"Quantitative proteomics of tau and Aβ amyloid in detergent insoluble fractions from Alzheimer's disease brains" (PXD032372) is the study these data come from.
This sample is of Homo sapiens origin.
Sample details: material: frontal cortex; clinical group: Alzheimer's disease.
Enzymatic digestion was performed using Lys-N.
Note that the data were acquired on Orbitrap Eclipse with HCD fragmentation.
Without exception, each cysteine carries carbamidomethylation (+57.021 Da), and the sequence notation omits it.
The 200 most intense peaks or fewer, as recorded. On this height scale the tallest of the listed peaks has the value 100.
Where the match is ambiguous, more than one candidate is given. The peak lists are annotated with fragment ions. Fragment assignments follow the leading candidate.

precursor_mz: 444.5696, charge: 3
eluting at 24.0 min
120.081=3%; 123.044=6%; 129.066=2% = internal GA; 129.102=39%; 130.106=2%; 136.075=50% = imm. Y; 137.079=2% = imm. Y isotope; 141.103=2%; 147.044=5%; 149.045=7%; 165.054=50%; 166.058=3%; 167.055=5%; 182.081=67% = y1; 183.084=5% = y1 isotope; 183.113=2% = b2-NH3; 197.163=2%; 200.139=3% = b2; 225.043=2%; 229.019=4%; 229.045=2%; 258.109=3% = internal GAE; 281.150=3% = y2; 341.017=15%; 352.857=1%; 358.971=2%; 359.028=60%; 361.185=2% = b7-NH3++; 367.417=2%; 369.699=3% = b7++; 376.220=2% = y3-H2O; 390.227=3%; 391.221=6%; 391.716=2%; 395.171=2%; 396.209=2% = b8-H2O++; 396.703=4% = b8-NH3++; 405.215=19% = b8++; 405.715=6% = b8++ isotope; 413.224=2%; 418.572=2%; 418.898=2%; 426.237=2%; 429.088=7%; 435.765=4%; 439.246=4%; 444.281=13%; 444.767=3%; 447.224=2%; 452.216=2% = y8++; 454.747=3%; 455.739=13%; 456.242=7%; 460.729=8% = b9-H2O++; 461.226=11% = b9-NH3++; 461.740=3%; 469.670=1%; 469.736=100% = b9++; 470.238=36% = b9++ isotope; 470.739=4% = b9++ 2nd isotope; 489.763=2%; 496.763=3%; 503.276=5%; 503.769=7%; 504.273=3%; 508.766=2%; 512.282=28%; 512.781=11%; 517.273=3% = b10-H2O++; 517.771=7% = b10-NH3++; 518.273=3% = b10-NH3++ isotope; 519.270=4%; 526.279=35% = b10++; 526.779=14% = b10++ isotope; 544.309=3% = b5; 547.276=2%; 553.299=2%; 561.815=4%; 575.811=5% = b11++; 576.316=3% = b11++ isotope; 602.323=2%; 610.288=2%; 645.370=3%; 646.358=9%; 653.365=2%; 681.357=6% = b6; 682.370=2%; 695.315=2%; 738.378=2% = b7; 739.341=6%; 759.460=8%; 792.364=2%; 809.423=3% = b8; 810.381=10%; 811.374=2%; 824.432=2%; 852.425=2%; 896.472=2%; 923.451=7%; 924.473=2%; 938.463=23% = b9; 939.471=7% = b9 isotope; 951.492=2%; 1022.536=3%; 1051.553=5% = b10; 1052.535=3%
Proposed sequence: KAKTDHGAEIVY (confident, 99%)
PTMs: none
Molecular formula: C59H94N16O19
Error: -0.9 ppm
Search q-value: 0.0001
From protein: Microtubule-associated protein tau (MAPT, P10636)
Residues: 700-711
Organism: Homo sapiens
Precursor neutral mass: 1330.687 Da
Order not fixed by the main ion series: K1-A2, K3-T4